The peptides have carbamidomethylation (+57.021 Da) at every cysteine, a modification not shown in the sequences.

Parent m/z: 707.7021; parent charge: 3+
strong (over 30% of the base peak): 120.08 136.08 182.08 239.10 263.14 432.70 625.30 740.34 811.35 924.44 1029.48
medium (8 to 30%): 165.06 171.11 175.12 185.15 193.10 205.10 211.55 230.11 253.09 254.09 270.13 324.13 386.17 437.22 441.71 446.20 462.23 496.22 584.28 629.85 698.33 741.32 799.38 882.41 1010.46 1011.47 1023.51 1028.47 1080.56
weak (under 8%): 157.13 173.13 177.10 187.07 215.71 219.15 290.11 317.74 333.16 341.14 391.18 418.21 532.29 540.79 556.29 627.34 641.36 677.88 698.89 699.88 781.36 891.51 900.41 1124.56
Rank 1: VAVGQTAIAGETVLADYGTER
Chance of being right: 90%
Other candidates: none
Modifications: none
Elemental formula: C91H149N25O33
Calculated mass: 2120.0750 Da
Precursor error: +4.5 ppm
Backbone bonds with an ion: 8 of 20
Species: Brucella abortus
Neutral mass: 2120.084 Da
Interpreted peaks:
136.08  immonium Y
171.11  b2
175.12  y1
462.23  y4
625.30  y5
811.35  y7
924.44  y8
1023.51  y9
1080.56  b12-H2O
1124.56  y10

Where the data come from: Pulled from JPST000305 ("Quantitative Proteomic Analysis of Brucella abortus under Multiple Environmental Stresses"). This sample is of Brucella abortus origin. The enzyme used for digestion was trypsin. Source instrument: Q Exactive.